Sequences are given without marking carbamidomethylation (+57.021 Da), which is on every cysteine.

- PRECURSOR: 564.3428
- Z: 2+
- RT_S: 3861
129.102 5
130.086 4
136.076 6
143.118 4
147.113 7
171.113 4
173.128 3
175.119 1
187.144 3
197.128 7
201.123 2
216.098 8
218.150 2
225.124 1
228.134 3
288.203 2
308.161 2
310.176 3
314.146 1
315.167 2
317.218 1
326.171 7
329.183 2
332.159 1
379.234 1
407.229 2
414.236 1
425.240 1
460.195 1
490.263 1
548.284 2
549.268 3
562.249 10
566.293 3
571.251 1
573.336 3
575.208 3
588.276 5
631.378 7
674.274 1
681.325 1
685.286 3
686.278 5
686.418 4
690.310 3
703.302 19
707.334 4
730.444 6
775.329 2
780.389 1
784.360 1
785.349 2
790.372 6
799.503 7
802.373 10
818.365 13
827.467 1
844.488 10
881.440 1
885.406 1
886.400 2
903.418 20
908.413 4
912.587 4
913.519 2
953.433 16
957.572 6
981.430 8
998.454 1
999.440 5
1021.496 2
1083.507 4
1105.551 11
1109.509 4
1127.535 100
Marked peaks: 844.488 (y8), 147.113 (y1), 631.378 (y6), 730.444 (y7), 957.572 (y9), 129.102 (y1-H2O), 143.118 (a2), 130.086 (y1-NH3), 171.113 (b2), 201.123 (y2-NH3), 218.150 (y2), 414.236 (y8-NH3^2+), 317.218 (y3), 827.467 (y8-NH3)
Putative IDs:
1) AVINVSQVVAK	90%
Share of listed intensity explained: 14%
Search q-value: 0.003
Measured neutral mass: 1126.671 Da

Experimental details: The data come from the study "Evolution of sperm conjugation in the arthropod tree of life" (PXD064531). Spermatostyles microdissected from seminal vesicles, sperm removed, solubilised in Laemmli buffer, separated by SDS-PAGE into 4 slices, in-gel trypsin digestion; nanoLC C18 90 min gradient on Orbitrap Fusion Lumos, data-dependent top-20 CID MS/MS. The sample: organism: Cuerna striata; material: spermatostyles (pooled from several males); extract: SDS-PAGE gel slice, in-gel tryptic digest; fraction: gel slice 3. The protein sample was treated with trypsin for digestion. The measurements were made on Orbitrap Fusion Lumos.